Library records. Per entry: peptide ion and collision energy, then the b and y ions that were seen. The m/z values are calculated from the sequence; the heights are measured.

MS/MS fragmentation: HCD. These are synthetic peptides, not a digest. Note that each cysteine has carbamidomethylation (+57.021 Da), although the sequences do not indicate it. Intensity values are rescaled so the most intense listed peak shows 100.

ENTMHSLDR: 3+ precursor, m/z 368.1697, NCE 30
BEGIN PEAKS
175.119=54.15 y1
202.119=0.61 y3 2+
244.093=1.94 b2
245.635=0.90 y4 2+
290.146=34.30 y2
307.124=2.20 b5 2+
314.164=76.07 y5 2+
379.684=17.61 y6 2+
403.230=22.75 y3
430.208=8.85 y7 2+
487.230=2.51 y8 2+
490.262=100.00 y4
627.321=48.97 y5
758.361=5.76 y6
END PEAKS

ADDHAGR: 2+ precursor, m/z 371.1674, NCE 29
BEGIN PEAKS
175.119=32.57 y1
187.071=17.66 b2
220.622=81.88 y4 2+
232.140=30.15 y2
278.135=63.43 y5 2+
303.178=100.00 y3
335.649=60.74 y6 2+
440.236=58.89 y4
555.263=29.52 y5
670.290=17.64 y6
END PEAKS

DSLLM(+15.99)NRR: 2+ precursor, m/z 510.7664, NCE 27
BEGIN PEAKS
175.119=7.68 y1
203.066=2.63 b2
316.150=6.32 b3
331.220=0.67 y2
353.195=1.34 y5 2+
409.737=1.56 y6 2+
429.234=3.66 b4
453.253=100.00 y7 2+
576.270=1.84 b5
592.298=0.77 y4
846.414=3.59 b7
END PEAKS

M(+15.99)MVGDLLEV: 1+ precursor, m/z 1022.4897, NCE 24
BEGIN PEAKS
279.083=9.86 b2
378.152=9.63 b3
435.173=4.49 b4
550.200=23.30 b5
645.345=8.61 y6
663.284=56.93 b6
744.414=23.84 y7
776.368=97.51 b7
905.411=100.00 b8
END PEAKS

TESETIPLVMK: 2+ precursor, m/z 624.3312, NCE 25
BEGIN PEAKS
147.113=4.36 y1
231.098=78.86 b2
278.153=9.75 y2
294.183=0.30 y5 2+
318.130=15.37 b3
377.222=4.06 y3
447.172=5.59 b4
490.306=1.23 y4
509.286=3.14 y9 2+
548.220=3.85 b5
573.807=0.88 y10 2+
587.359=55.37 y5
661.304=3.05 b6
700.443=15.39 y6
758.357=0.44 b7
801.490=32.37 y7
871.441=0.90 b8
930.533=15.04 y8
970.509=0.88 b9
1017.565=100.00 y9
1101.550=0.47 b10
1146.608=1.11 y10
END PEAKS

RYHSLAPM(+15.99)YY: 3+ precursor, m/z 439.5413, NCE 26
BEGIN PEAKS
182.081=35.62 y1
229.119=2.52 b3 2+
272.635=2.92 b4 2+
320.172=3.00 b2
329.177=6.25 b5 2+
345.145=21.48 y2
364.696=87.70 b6 2+
413.222=39.16 b7 2+
457.231=5.99 b3
486.740=100.00 b8 2+
544.263=3.95 b4
568.271=5.46 b9 2+
589.233=1.09 y4
657.347=10.07 b5
660.270=0.35 y5
728.384=62.84 b6
972.472=7.03 b8
END PEAKS

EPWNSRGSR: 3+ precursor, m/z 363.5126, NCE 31
BEGIN PEAKS
175.119=13.37 y1
238.140=8.12 y4 2+
262.151=0.93 y2
281.656=41.31 y5 2+
319.172=19.80 y3
338.678=100.00 y6 2+
431.718=74.22 y7 2+
480.244=5.87 y8 2+
END PEAKS

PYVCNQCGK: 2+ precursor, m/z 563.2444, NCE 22
BEGIN PEAKS
147.113=2.75 y1
204.134=9.13 y2
261.123=70.75 b2
360.192=31.27 b3
364.165=9.50 y3
433.186=5.77 y7 2+
492.223=6.95 y4
514.718=11.49 y8 2+
520.222=5.85 b4
606.266=14.78 y5
634.265=0.96 b5
762.324=3.95 b6
766.297=54.83 y6
865.365=100.00 y7
922.355=4.93 b7
979.376=1.29 b8
1028.429=24.46 y8
END PEAKS

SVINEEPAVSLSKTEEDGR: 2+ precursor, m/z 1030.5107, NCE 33
BEGIN PEAKS
175.119=8.08 y1
187.108=30.91 b2
232.140=64.16 y2
300.192=16.21 b3
414.235=7.78 b4
476.210=7.08 y4
543.277=19.86 b5
605.253=13.45 y5
672.320=13.29 b6
694.854=37.70 y13 2+
706.300=20.69 y6
759.376=7.85 y14 2+
834.395=13.88 y7
880.919=12.72 y16 2+
921.427=22.84 y8
937.461=7.81 y17 2+
1034.511=17.18 y9
1121.543=47.29 y10
1220.612=16.42 y11
1291.649=6.49 y12
1388.702=100.00 y13
1517.744=6.98 y14
END PEAKS

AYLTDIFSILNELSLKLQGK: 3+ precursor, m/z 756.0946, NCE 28
BEGIN PEAKS
204.134=16.27 y2
235.108=5.36 b2
332.193=12.62 y3
348.192=100.00 b3
445.277=15.10 y4
449.239=9.56 b4
564.266=6.56 b5
573.372=7.43 y5
621.874=5.13 y11 2+
677.350=11.35 b6
773.488=21.90 y7
795.467=33.11 y14 2+
886.572=8.77 y8
960.046=87.70 y17 2+
968.046=5.43 b17 2+
1015.615=7.38 y9
1129.658=19.64 y10
1242.742=6.17 y11
END PEAKS

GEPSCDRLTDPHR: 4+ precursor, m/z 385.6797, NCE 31
BEGIN PEAKS
156.593=4.55 y2 2+
175.119=59.28 y1
187.071=21.94 b2
205.119=64.65 y3 2+
209.107=0.90 y5 3+
312.178=33.30 y2
409.231=100.00 y3
419.532=2.20 y10 3+
451.882=16.27 y11 3+
505.262=8.21 y8 2+
524.258=2.27 y4
585.278=11.60 y9 2+
625.305=3.81 y5
628.794=53.52 y10 2+
738.389=2.59 y6
END PEAKS

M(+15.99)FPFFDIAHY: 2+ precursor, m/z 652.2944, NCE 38
BEGIN PEAKS
182.081=12.95 y1
295.111=17.86 b2
319.140=100.00 y2
390.177=25.71 y3
503.261=20.67 y4
765.357=29.00 y6
912.425=14.22 y7
1009.478=32.89 y8
END PEAKS

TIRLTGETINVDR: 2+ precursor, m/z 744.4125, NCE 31
BEGIN PEAKS
175.119=100.00 y1
215.139=16.88 b2
371.240=15.82 b3
503.257=9.39 y4
717.389=18.69 y6
771.436=19.91 b7
872.484=14.37 b8
903.453=17.76 y8
1004.501=24.54 y9
1099.611=14.75 b10
1117.585=27.12 y10
1313.706=77.25 b12
END PEAKS